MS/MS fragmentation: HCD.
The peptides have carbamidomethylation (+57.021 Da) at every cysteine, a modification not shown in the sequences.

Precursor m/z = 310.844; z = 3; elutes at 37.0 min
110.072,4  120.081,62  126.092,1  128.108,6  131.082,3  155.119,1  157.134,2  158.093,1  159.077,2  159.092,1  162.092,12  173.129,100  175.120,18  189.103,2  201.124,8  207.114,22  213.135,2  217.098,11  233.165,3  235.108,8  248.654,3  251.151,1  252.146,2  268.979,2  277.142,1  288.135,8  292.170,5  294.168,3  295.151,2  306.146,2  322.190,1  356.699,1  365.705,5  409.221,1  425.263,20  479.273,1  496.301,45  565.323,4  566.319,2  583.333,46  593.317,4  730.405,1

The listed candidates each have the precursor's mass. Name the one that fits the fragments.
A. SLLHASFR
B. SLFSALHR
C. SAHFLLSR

Option: B; peptide: SLFSALHR.

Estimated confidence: 99%
Explained peaks: 173.13 -> a2; 120.08 -> imm(F); 583.33 -> y5; 496.30 -> y4; 207.11 -> internal FS-CO; 425.26 -> y3; 175.12 -> y1; 217.10 -> internal FS-H2O; 235.11 -> internal FS; 288.14 -> internal FSA-H2O; 201.12 -> b2; 365.71 -> y6^2+; 292.17 -> y5^2+; 110.07 -> imm(H); 565.32 -> y5-H2O; 131.08 -> internal SA-CO; 248.65 -> y4^2+; 294.17 -> y2-H2O; 159.08 -> internal SA; 213.14 -> y3^2+; 295.15 -> y2-NH3; 306.15 -> internal FSA; 251.15 -> internal LH; 479.27 -> y4-NH3; 158.09 -> y1-NH3; 322.19 -> internal ALH; 409.22 -> internal SALH; 730.41 -> y6; 356.70 -> y6-H2O^2+